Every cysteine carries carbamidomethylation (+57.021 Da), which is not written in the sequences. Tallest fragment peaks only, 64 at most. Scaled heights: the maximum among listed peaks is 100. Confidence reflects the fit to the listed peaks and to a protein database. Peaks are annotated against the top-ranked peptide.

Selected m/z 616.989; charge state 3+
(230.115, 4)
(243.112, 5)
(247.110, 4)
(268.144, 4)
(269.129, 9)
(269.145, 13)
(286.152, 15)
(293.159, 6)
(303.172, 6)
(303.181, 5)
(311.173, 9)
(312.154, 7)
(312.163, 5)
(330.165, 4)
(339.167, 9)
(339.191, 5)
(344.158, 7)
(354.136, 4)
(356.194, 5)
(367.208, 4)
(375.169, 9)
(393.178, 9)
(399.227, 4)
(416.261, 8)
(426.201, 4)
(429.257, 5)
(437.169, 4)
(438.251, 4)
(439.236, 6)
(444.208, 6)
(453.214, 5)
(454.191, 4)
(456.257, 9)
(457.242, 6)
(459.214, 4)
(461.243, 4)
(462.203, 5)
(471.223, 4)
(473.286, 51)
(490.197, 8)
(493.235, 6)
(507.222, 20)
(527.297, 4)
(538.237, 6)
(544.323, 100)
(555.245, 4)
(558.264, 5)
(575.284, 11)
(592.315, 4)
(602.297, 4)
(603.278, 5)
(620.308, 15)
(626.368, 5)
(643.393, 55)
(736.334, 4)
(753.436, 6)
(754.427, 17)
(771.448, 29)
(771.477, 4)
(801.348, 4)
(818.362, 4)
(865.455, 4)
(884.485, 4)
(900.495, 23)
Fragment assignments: 303.181 [y2], 416.261 [y3], 473.286 [y4], 544.323 [y5], 643.393 [y6], 771.448 [y7], 900.495 [y8], 393.178 [b3], 507.222 [b4], 620.308 [b5], 286.152 [y2-NH3], 456.257 [y4-NH3], 527.297 [y5-NH3], 626.368 [y6-NH3], 754.427 [y7-NH3], 247.110 [b2-H2O], 375.169 [b3-H2O], 490.197 [b4-NH3], 602.297 [b5-H2O], 603.278 [b5-NH3], 592.315 [a5], 230.115 [internal TQ], 243.112 [internal QN], 330.165 [internal IDT], 344.158 [internal TQN], 356.194 [internal QNI], 457.242 [internal TQNI], 459.214 [internal DTLE], 471.223 [internal QNID]
Best hit: YTQNIDTLEQVAGIQR 99%
Modifications: none
Explained intensity: 70%
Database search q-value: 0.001
Protein's organism: Homo sapiens
Stretches of unproven order: Y1-Q3, D6-L8, Q15-R16

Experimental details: Sample source (organism): Homo sapiens. Sample details: material: recombinant Sirt1; treatment: DSBU cross-linking; extract: AspN and trypsin digest. Proteolysis: trypsin.